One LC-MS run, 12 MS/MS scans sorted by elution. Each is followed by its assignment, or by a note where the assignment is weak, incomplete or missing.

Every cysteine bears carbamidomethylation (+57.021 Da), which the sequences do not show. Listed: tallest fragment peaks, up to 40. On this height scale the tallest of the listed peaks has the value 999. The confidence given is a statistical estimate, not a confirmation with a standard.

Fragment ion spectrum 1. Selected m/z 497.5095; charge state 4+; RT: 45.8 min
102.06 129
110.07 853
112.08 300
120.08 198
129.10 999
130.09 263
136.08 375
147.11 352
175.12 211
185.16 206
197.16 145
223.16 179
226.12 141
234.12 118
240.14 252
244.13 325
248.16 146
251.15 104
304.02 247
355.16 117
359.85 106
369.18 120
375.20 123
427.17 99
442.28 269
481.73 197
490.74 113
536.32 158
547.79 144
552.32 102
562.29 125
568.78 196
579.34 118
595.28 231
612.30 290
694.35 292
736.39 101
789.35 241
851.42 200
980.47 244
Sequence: KIVAYHESGHAVVSEMTK via the M+1 peak (weak, 60%)
Fragment matches:
102.06 129 imm(E)
110.07 853 imm(H)
112.08 300 unknown
120.08 198 unknown
129.10 999 y1-H2O
130.09 263 y1-NH3
136.08 375 imm(Y)
147.11 352 y1
175.12 211 unknown
185.16 206 unknown
197.16 145 unknown
223.16 179 unknown
226.12 141 unknown
234.12 118 unknown
240.14 252 unknown
244.13 325 unknown
248.16 146 y2
251.15 104 unknown
304.02 247 unknown
355.16 117 unknown
359.85 106 unknown
369.18 120 unknown
375.20 123 unknown
427.17 99 unknown
442.28 269 unknown
481.73 197 unknown
490.74 113 unknown
536.32 158 unknown
547.79 144 unknown
552.32 102 unknown
562.29 125 unknown
568.78 196 unknown
579.34 118 unknown
595.28 231 y5
612.30 290 unknown
694.35 292 y6
736.39 101 unknown
789.35 241 unknown
851.42 200 unknown
980.47 244 unknown

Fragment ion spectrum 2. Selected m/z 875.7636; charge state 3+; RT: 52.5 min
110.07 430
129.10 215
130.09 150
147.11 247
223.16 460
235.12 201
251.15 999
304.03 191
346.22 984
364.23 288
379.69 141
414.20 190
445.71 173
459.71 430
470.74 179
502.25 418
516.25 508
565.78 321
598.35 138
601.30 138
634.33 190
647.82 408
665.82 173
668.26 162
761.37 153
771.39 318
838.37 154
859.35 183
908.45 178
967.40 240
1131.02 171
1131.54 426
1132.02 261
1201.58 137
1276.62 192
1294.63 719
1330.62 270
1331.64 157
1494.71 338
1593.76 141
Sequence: HLLPHCCIVAEPTSTHHTGDTIK via the M+1 peak (very strong, 99%)
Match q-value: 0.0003
Fragment matches:
110.07 430 imm(H)
129.10 215 y1-H2O
130.09 150 y1-NH3
147.11 247 y1
223.16 460 a2
235.12 201 PH internal
251.15 999 b2
304.03 191 unknown
346.22 984 b3-H2O
364.23 288 b3
379.69 141 b6++
414.20 190 unknown
445.71 173 unknown
459.71 430 b7++
470.74 179 unknown
502.25 418 unknown
516.25 508 b8++
565.78 321 b9++
598.35 138 b5
601.30 138 b10++
634.33 190 y6
647.82 408 y12++
665.82 173 b11++
668.26 162 PHCCI internal
761.37 153 unknown
771.39 318 y7
838.37 154 unknown
859.35 183 unknown
908.45 178 y8
967.40 240 unknown
1131.02 171 y20++
1131.54 426 unknown
1132.02 261 unknown
1201.58 137 b10
1276.62 192 y12-H2O
1294.63 719 y12
1330.62 270 b11
1331.64 157 unknown
1494.71 338 y14
1593.76 141 y15

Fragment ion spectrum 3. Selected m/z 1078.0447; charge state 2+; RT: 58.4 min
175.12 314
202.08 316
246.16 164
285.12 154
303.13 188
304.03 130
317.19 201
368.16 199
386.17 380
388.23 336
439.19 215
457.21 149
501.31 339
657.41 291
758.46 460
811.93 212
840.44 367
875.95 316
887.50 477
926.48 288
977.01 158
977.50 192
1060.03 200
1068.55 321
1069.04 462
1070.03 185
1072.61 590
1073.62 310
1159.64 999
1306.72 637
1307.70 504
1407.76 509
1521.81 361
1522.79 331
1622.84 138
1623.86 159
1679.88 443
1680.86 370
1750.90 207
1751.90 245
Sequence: SNTTAGTNTFSGKETGVIAAAR via the M+1 peak (very strong, 99%)
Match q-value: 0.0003
Fragment matches:
175.12 314 y1
202.08 316 b2
246.16 164 y2
285.12 154 b3-H2O
303.13 188 b3
304.03 130 unknown
317.19 201 y3
368.16 199 unknown
386.17 380 b4-H2O
388.23 336 y4
439.19 215 unknown
457.21 149 b5-H2O
501.31 339 y5
657.41 291 y7
758.46 460 y8
811.93 212 y16++
840.44 367 y17++
875.95 316 y18++
887.50 477 y9
926.48 288 y19++
977.01 158 y20++
977.50 192 unknown
1060.03 200 unknown
1068.55 321 prec-H2O++
1069.04 462 prec-NH3++
1070.03 185 unknown
1072.61 590 y11
1073.62 310 unknown
1159.64 999 y12
1306.72 637 y13
1307.70 504 unknown
1407.76 509 y14
1521.81 361 y15
1522.79 331 unknown
1622.84 138 y16
1623.86 159 y16 M+1
1679.88 443 y17
1680.86 370 unknown
1750.90 207 y18
1751.90 245 y18 M+1

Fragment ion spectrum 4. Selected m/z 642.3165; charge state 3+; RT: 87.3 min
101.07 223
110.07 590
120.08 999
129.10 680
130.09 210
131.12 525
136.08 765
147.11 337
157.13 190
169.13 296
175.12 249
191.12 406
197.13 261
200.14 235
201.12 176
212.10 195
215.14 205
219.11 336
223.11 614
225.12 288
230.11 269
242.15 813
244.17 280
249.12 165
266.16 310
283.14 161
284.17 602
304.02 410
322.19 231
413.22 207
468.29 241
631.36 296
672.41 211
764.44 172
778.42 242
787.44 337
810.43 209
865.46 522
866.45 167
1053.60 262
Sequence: LQLTQ[Deamidated]CDAQSFYAIHK via the M+1 peak (weak, 55%) / LQLTQCDAQ[Deamidated]SFYAIHK via the M+1 peak (very weak, 30%) / LQLTQCDAQSFYAIHK via the M+2 peak (very weak, 5%)
The extra dalton could be deamidation or an isotope peak.
Fragment matches for the leading candidate:
101.07 223 imm(Q)
110.07 590 imm(H)
120.08 999 imm(F)
129.10 680 y1-H2O
130.09 210 y1-NH3
131.12 525 unknown
136.08 765 imm(Y)
147.11 337 y1
157.13 190 unknown
169.13 296 unknown
175.12 249 unknown
191.12 406 unknown
197.13 261 LT-H2O internal
200.14 235 unknown
201.12 176 unknown
212.10 195 unknown
215.14 205 LT internal
219.11 336 unknown
223.11 614 unknown
225.12 288 b2-NH3
230.11 269 unknown
242.15 813 b2
244.17 280 unknown
249.12 165 unknown
266.16 310 y2-H2O
283.14 161 unknown
284.17 602 y2
304.02 410 unknown
322.19 231 AIH internal
413.22 207 unknown
468.29 241 y4
631.36 296 y5
672.41 211 unknown
764.44 172 unknown
778.42 242 y6
787.44 337 unknown
810.43 209 unknown
865.46 522 y7
866.45 167 unknown
1053.60 262 unknown

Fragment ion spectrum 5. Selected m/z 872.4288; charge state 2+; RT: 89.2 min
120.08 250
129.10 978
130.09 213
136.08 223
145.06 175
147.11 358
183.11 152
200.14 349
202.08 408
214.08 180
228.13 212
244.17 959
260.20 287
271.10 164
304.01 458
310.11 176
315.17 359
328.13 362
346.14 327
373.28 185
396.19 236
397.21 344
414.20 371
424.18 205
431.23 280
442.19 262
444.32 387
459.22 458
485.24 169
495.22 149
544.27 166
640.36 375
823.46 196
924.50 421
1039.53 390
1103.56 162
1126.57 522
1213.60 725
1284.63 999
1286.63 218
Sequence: GSSNIASSN[Deamidated]TSYEALLK via the M+1 peak (strong, 90%)
Fragment matches:
120.08 250 unknown
129.10 978 y1-H2O
130.09 213 y1-NH3
136.08 223 imm(Y)
145.06 175 b2
147.11 358 y1
183.11 152 unknown
200.14 349 NI-CO internal
202.08 408 SN internal
214.08 180 b3-H2O
228.13 212 NI internal
244.17 959 unknown
260.20 287 y2
271.10 164 unknown
304.01 458 unknown
310.11 176 unknown
315.17 359 SNI internal
328.13 362 b4-H2O
346.14 327 b4
373.28 185 y3
396.19 236 unknown
397.21 344 unknown
414.20 371 unknown
424.18 205 unknown
431.23 280 a5
442.19 262 b5-NH3
444.32 387 y4
459.22 458 b5
485.24 169 unknown
495.22 149 unknown
544.27 166 unknown
640.36 375 unknown
823.46 196 y7
924.50 421 y8
1039.53 390 y9
1103.56 162 unknown
1126.57 522 y10
1213.60 725 y11
1284.63 999 y12
1286.63 218 unknown

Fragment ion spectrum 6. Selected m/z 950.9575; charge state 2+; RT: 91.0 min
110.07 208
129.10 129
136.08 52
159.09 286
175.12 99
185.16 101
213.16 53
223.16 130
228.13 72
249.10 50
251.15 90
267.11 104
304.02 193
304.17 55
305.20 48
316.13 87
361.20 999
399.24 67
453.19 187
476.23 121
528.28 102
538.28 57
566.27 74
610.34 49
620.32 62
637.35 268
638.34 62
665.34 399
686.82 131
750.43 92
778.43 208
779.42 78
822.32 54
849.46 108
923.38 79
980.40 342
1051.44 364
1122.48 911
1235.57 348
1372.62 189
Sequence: VIWEHIAAGTSGSDDWR via the M+1 peak (very strong, 99%)
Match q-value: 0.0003
Fragment matches:
110.07 208 imm(H)
129.10 129 unknown
136.08 52 unknown
159.09 286 imm(W)
175.12 99 y1
185.16 101 a2
213.16 53 b2
223.16 130 HI-CO internal
228.13 72 unknown
249.10 50 EH-H2O internal
251.15 90 HI internal
267.11 104 EH internal
304.02 193 unknown
304.17 55 unknown
305.20 48 unknown
316.13 87 WE internal
361.20 999 y2
399.24 67 b3
453.19 187 y8-H2O++
476.23 121 y3
528.28 102 b4
538.28 57 unknown
566.27 74 IWEH internal
610.34 49 unknown
620.32 62 unknown
637.35 268 a5
638.34 62 unknown
665.34 399 b5
686.82 131 y13++
750.43 92 a6
778.43 208 b6
779.42 78 unknown
822.32 54 unknown
849.46 108 b7
923.38 79 y8
980.40 342 y9
1051.44 364 y10
1122.48 911 y11
1235.57 348 y12
1372.62 189 y13

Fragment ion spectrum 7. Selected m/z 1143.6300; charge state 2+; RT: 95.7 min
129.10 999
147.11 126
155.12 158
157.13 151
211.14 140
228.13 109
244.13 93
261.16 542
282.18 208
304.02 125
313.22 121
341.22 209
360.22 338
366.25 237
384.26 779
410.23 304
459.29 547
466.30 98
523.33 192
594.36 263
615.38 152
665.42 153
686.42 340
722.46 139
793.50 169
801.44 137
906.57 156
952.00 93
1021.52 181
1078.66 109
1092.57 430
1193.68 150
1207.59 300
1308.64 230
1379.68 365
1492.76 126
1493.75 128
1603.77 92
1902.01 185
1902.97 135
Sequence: AIKAPLAQIATN[Deamidated]AGYDAGVVVNK via the M+1 peak (strong, 90%)
Fragment matches:
129.10 999 y1-H2O
147.11 126 y1
155.12 158 unknown
157.13 151 a2
211.14 140 PL internal
228.13 109 AGV internal
244.13 93 y2-NH3
261.16 542 y2
282.18 208 APL internal
304.02 125 unknown
313.22 121 b3
341.22 209 unknown
360.22 338 y3
366.25 237 b4-H2O
384.26 779 b4
410.23 304 unknown
459.29 547 y4
466.30 98 unknown
523.33 192 unknown
594.36 263 PLAQIA internal
615.38 152 y6
665.42 153 b7
686.42 340 y7
722.46 139 unknown
793.50 169 b8
801.44 137 y8
906.57 156 b9
952.00 93 unknown
1021.52 181 y10
1078.66 109 b11
1092.57 430 y11
1193.68 150 b12
1207.59 300 y12
1308.64 230 y13
1379.68 365 y14
1492.76 126 y15
1493.75 128 y15 M+1
1603.77 92 y16-NH3
1902.01 185 y19
1902.97 135 unknown

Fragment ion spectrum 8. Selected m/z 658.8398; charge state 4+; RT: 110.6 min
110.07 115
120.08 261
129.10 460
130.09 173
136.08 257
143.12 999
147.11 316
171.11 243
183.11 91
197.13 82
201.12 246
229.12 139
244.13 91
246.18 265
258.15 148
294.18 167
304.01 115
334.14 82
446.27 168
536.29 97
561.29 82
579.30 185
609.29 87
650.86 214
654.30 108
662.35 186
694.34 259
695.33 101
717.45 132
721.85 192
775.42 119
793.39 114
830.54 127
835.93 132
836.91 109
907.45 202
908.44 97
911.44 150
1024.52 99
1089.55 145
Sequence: AVNGISGVILHHSPN[Deamidated]DINVDFADVK (very weak, 35%) / AVN[Deamidated]GISGVILHHSPNDINVDFADVK (very weak, 10%) / AVNGISGVILHHSPNDIN[Deamidated]VDFADVK (very weak, 10%)
Localization is not certain.
Fragment matches for the leading candidate:
110.07 115 imm(H)
120.08 261 imm(F)
129.10 460 y1-H2O
130.09 173 y1-NH3
136.08 257 unknown
143.12 999 a2
147.11 316 y1
171.11 243 b2
183.11 91 IS-H2O internal
197.13 82 unknown
201.12 246 IS internal
229.12 139 DI internal
244.13 91 SGV internal
246.18 265 y2
258.15 148 GIS internal
294.18 167 unknown
304.01 115 unknown
334.14 82 DFA internal
446.27 168 unknown
536.29 97 unknown
561.29 82 unknown
579.30 185 unknown
609.29 87 unknown
650.86 214 unknown
654.30 108 unknown
662.35 186 unknown
694.34 259 y6
695.33 101 unknown
717.45 132 unknown
721.85 192 unknown
775.42 119 unknown
793.39 114 unknown
830.54 127 unknown
835.93 132 unknown
836.91 109 unknown
907.45 202 y8
908.44 97 unknown
911.44 150 y16++
1024.52 99 unknown
1089.55 145 y20++

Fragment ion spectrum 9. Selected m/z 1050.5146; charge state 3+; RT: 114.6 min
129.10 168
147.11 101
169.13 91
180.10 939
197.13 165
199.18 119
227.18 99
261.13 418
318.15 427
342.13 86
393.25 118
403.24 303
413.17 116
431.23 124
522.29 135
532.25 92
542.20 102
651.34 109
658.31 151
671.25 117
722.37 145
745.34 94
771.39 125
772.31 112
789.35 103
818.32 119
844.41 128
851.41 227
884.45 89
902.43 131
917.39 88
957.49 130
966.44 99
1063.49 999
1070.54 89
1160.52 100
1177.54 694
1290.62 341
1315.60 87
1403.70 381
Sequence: LM[Oxidation]GIEDNISVDEKDAVLINPDEAEEFVK via the M+1 peak (very strong, 99%)
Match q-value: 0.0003
Fragment matches:
129.10 168 y1-H2O
147.11 101 y1
169.13 91 unknown
180.10 939 unknown
197.13 165 y3++
199.18 119 LI-CO internal
227.18 99 LI internal
261.13 418 b2
318.15 427 b3
342.13 86 PDE internal
393.25 118 y3
403.24 303 a4
413.17 116 PDEA internal
431.23 124 b4
522.29 135 y4
532.25 92 y9++
542.20 102 unknown
651.34 109 y5
658.31 151 unknown
671.25 117 PDEAEE internal
722.37 145 y6
745.34 94 unknown
771.39 125 unknown
772.31 112 b7-NH3
789.35 103 b7
818.32 119 unknown
844.41 128 unknown
851.41 227 y7
884.45 89 unknown
902.43 131 b8
917.39 88 unknown
957.49 130 unknown
966.44 99 y8
1063.49 999 y9
1070.54 89 unknown
1160.52 100 y10-NH3
1177.54 694 y10
1290.62 341 y11
1315.60 87 unknown
1403.70 381 y12

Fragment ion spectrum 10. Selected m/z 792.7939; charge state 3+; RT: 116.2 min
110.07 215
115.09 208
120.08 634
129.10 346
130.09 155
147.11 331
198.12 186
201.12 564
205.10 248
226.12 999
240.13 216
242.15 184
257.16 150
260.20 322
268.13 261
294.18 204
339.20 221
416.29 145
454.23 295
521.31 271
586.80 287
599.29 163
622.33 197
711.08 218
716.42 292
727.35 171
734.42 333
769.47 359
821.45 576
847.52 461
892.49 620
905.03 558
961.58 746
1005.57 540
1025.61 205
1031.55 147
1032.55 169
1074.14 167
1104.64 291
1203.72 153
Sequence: DLPQLDGVSVLNRPSVAVVGVIK via the M+1 peak (strong, 90%)
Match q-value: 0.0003
Fragment matches:
110.07 215 unknown
115.09 208 unknown
120.08 634 unknown
129.10 346 y1-H2O
130.09 155 y1-NH3
147.11 331 y1
198.12 186 unknown
201.12 564 a2
205.10 248 unknown
226.12 999 unknown
240.13 216 unknown
242.15 184 unknown
257.16 150 unknown
260.20 322 y2
268.13 261 unknown
294.18 204 unknown
339.20 221 LPQ internal
416.29 145 y4
454.23 295 b4
521.31 271 unknown
586.80 287 unknown
599.29 163 unknown
622.33 197 unknown
711.08 218 unknown
716.42 292 y21+++
727.35 171 unknown
734.42 333 unknown
769.47 359 y15++
821.45 576 unknown
847.52 461 y17++
892.49 620 unknown
905.03 558 y18++
961.58 746 y19++
1005.57 540 unknown
1025.61 205 y20++
1031.55 147 unknown
1032.55 169 unknown
1074.14 167 y21++
1104.64 291 unknown
1203.72 153 unknown

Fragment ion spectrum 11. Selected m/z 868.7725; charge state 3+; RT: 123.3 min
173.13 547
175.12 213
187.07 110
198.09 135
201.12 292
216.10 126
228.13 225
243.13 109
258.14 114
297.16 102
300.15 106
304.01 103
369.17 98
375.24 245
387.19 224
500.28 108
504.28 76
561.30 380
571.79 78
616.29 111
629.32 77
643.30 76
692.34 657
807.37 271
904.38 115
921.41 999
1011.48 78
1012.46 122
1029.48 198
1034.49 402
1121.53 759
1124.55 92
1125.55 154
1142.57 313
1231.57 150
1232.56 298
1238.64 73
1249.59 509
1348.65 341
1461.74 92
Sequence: SLGEIEANTNLLVQSINDMGESIR via the M+1 peak (very strong, 99%)
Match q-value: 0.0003
Fragment matches:
173.13 547 a2
175.12 213 y1
187.07 110 GE internal
198.09 135 NT-H2O internal
201.12 292 b2
216.10 126 NT internal
228.13 225 NL internal
243.13 109 EI internal
258.14 114 b3
297.16 102 unknown
300.15 106 LGE internal
304.01 103 unknown
369.17 98 b4-H2O
375.24 245 y3
387.19 224 b4
500.28 108 b5
504.28 76 y4
561.30 380 y5
571.79 78 unknown
616.29 111 y11-H2O++
629.32 77 b6
643.30 76 unknown
692.34 657 y6
807.37 271 y7
904.38 115 y8-NH3
921.41 999 y8
1011.48 78 b10-H2O
1012.46 122 b10-NH3
1029.48 198 b10
1034.49 402 y9
1121.53 759 y10
1124.55 92 b11-H2O
1125.55 154 b11-NH3
1142.57 313 b11
1231.57 150 y11-H2O
1232.56 298 y11-NH3
1238.64 73 unknown
1249.59 509 y11
1348.65 341 y12
1461.74 92 y13

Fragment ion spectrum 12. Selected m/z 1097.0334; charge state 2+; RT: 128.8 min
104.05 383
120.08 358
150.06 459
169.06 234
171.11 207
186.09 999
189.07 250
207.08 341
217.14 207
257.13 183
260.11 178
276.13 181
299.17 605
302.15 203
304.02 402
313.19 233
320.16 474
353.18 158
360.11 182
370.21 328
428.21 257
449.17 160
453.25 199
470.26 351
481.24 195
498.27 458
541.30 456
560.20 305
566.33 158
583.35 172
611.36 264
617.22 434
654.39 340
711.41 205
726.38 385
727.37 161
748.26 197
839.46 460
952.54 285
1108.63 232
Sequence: GQIAGALDILGVEN[Deamidated]DFAGMLGM (strong, 90%)
Fragment matches:
104.05 383 imm(M)
120.08 358 imm(F)
150.06 459 y1
169.06 234 b2-NH3
171.11 207 LG internal
186.09 999 b2
189.07 250 y2-H2O
207.08 341 y2
217.14 207 unknown
257.13 183 unknown
260.11 178 AGM internal
276.13 181 FAG internal
299.17 605 b3
302.15 203 y3-H2O
304.02 402 unknown
313.19 233 QIA internal
320.16 474 y3
353.18 158 b4-NH3
360.11 182 EN[Deamidated]D internal
370.21 328 b4
428.21 257 unknown
449.17 160 N[Deamidated]DFA internal
453.25 199 unknown
470.26 351 unknown
481.24 195 b6-NH3
498.27 458 b6
541.30 456 unknown
560.20 305 unknown
566.33 158 unknown
583.35 172 unknown
611.36 264 b7
617.22 434 unknown
654.39 340 unknown
711.41 205 unknown
726.38 385 b8
727.37 161 unknown
748.26 197 unknown
839.46 460 b9
952.54 285 b10
1108.63 232 b12

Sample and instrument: Taxon: Helicobacter cinaedi CCUG 18818 = ATCC BAA-847. Proteome of Helicobacter cinaedi strain BAA-847 was profiled under standard culture conditions and after 24 h infection of M1-type macrophages derived from donor blood, to find proteins linked to pathogenicity and foam cell formation. The sample: strain: ATCC BAA-847. The proteins were cleaved with trypsin. Spectra from Q Exactive HF.